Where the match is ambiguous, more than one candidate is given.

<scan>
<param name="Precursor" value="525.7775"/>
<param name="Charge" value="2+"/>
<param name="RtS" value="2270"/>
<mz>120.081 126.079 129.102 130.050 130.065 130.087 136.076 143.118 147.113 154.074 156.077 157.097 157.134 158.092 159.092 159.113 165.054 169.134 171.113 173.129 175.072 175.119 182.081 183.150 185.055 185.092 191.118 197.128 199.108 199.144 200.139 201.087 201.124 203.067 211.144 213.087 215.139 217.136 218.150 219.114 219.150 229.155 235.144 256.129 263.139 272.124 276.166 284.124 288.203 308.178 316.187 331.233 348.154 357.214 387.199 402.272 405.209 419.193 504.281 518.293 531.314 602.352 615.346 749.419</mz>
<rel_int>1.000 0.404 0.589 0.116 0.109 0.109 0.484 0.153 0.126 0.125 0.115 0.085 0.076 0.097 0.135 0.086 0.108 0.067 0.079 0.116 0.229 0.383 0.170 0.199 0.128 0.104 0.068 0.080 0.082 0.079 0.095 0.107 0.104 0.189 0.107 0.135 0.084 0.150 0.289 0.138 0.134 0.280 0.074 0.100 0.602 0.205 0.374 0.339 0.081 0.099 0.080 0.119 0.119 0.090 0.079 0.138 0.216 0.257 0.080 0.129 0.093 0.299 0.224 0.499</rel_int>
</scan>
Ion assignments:
y1 +K	147.113
y2 +A	218.150
y3 +I	331.233
y4 +A	402.272
y5 +E	531.314
y6 +A	602.352
y7 +F	749.419
b2 +DS	203.067
y1-H2O	129.102
y1-NH3	130.087
y2-H2O	200.139
y2-NH3	201.124
b2-H2O	185.055
b3-H2O	284.124
a2	175.072
int(AEA)	272.124
int(FAE)	348.154
int(FAEA)	419.193
F immonium	120.081
Candidate peptides:
#1 DSVFAEAIAK [confident]
Chemical formula: C47H75N11O16 | Theoretical neutral mass: 1049.5393 Da | Backbone bonds with an ion: 8 of 9 | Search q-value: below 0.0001 | Protein: Peroxisomal bifunctional enzyme (Ehhadh, Q9DBM2) | Residues: 208-217 | Protein's organism: Mus musculus | Measured neutral mass: 1049.540 Da | Peptide ends: one end was not made by the enzyme | Residues the ladder does not order: D1-S2

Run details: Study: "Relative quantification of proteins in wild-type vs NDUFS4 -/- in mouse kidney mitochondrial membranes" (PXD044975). Sample from Mus musculus. Kidney mitochondrial membranes (20 µg) digested with trypsin in 0.5% deoxycholate for 48 h; deoxycholate removed by ethyl acetate extraction; nano C18 reverse-phase LC, 84 min gradient; Q Exactive Plus, HCD top-10 DDA, label-free. The sample: material: kidney mitochondrial membranes; genotype: Ndufs4 knockout (-/-); health: Leigh syndrome model; time: age 4-5 weeks. The peptides result from digestion with trypsin. Fragmentation was carried out by HCD.